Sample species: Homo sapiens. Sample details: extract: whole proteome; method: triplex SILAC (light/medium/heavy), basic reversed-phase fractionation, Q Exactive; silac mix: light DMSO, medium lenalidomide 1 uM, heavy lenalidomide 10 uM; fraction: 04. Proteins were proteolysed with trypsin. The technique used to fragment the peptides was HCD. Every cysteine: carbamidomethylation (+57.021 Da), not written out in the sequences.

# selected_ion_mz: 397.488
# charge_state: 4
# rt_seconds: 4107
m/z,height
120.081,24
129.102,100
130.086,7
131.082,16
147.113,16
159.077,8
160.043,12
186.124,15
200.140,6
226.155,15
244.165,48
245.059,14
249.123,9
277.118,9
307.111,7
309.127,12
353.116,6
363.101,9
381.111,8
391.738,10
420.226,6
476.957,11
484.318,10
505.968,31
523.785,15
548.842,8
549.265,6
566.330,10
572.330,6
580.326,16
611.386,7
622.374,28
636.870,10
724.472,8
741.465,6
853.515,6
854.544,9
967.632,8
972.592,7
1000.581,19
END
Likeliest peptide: ASGKFELLDRILPK
Probability: 99%
Lower-ranked matches: none
Molecular formula: C73H123N19O20 | Calculated monoisotopic mass: 1585.9192 Da | Backbone bonds with an ion: 9 of 13 | Order taken from the database: G3-K4, D9-L12
Matched peaks:
147.113: y1 +K
244.165: y2 +P
741.465: y6
854.544: y7 +L
967.632: y8 +L
484.318: y8(2+)
548.842: y9(2+) +E
622.374: y10(2+) +F
476.957: y12(3+) +GK
505.968: y13(3+) +S
159.077: b2 +AS
129.102: y1-H2O
130.086: y1-NH3
226.155: y2-H2O
131.082: a2
420.226: internal SGKF
120.081: imm(F)